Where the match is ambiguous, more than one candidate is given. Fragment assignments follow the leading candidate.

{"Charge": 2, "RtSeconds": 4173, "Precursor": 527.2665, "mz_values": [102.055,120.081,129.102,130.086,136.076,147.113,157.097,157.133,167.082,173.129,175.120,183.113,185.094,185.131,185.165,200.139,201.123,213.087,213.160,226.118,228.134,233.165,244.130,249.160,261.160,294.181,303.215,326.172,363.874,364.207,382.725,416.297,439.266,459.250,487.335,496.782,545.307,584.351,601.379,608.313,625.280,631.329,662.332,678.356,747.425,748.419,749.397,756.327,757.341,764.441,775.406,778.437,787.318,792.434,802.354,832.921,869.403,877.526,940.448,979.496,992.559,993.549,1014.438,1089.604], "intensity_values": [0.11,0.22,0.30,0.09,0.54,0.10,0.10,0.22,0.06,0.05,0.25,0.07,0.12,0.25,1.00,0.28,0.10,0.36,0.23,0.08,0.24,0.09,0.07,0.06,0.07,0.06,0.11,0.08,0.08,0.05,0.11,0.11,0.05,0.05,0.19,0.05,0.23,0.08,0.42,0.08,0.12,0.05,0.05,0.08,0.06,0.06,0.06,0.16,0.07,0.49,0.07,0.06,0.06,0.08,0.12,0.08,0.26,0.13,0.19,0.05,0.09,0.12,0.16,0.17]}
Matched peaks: y1 = 147.11; y5 = 625.28; y6 = 756.33; y7 = 869.40; y8 = 940.45; b2 = 185.13; y1-H2O = 129.10; y1-NH3 = 130.09; a2 = 157.13; immonium E = 102.06; immonium F = 120.08
ID: IALMSDFEK (prob. 98%)
Modified residues: none; Formula: C47H76N10O15S; Error: -2.6 ppm; Explained intensity: 21%; Backbone bonds with an ion: 5 of 8; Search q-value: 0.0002; Order not shown by the fragments: S5-E8
Further peaks fit a co-eluting peptide: VINLDKDSEPDIYNAIKR (4+), giving y1 = 175.12; b2 = 213.16; y2 = 303.22; y3 = 416.30; y4 = 487.34; y5 = 601.38; y6 = 764.44; y7 = 877.53; y8 = 992.56; y9 = 1089.60

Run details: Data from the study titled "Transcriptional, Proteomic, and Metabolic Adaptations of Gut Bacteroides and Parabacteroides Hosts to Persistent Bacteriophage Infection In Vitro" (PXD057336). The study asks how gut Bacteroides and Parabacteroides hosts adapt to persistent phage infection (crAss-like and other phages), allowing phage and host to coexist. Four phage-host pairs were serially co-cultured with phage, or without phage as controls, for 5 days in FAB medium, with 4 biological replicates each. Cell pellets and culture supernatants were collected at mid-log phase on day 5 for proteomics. Proteolysis was carried out with trypsin. Acquisition details: instrument Orbitrap Exploris 480, fragmentation HCD.